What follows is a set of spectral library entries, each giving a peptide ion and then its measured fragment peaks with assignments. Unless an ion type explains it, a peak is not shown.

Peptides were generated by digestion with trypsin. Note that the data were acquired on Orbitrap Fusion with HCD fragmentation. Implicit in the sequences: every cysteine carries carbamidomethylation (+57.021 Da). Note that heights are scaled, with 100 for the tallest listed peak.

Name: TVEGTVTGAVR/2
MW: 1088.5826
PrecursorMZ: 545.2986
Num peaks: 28
159.076 1 internal GT
171.113 1 internal AV
173.128 100 a2
175.119 5 y1
183.113 2 b2-18
187.071 1 internal EG
201.123 34 b2
229.118 3 internal VE
270.108 2 internal EGT-18
274.187 2 y2
288.119 2 internal EGT
312.155 1 b3-18
330.166 4 b3
343.203 1 y7-18^2
345.224 1 y3
359.193 1 a4
369.177 2 b4-18
387.188 1 b4
402.246 12 y4
436.235 1 y9-18^2
470.225 4 b5-18
503.294 21 y5
602.362 12 y6
703.410 7 y7
742.420 2 y8-18
760.431 32 y8
871.463 10 y9-18
889.473 73 y9
Probability: 99%

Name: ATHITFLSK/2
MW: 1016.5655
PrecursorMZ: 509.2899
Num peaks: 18
110.071 100 imm. H
120.081 47 imm. F
129.102 77 y1-18
130.086 38 y1-17
145.097 16 a2
147.113 70 y1
155.081 18 b2-18
173.092 50 b2
216.134 13 y2-18
234.145 50 y2
310.151 42 b3
347.229 12 y3
362.204 15 internal ITF
423.247 95 y7^2
473.771 22 y8^2
595.344 42 y5
708.427 49 y6
845.486 20 y7
Probability: 99%

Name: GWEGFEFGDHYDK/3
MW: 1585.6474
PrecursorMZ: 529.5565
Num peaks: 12
136.076 100 imm. Y
147.113 41 y1
159.091 18 imm. W
216.113 64 a2
244.108 60 b2
334.139 11 internal EGF
562.262 17 y4
607.759 11 y10^2
734.310 34 y6
881.377 42 y7
992.409 11 y8-18
1010.420 22 y8
Probability: 99%

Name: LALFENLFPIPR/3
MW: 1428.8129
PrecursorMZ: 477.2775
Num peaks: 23
157.133 7 a2
175.119 6 y1
183.149 6 internal PI-28
185.128 6 b2
211.144 5 internal PI
233.164 4 internal LF-28
241.657 7 y4^2
255.145 13 y2-17
261.159 4 internal LF
272.171 20 y2
277.118 2 internal FE
298.211 4 b3
315.191 2 y5^2
385.255 4 y3
391.161 3 internal FEN
461.240 2 internal ALFE
482.308 100 y4
504.243 2 internal LFEN
629.375 12 y5
671.342 2 b6-17
688.366 5 b6
784.425 2 b7-17
801.445 4 b7
Probability: 99%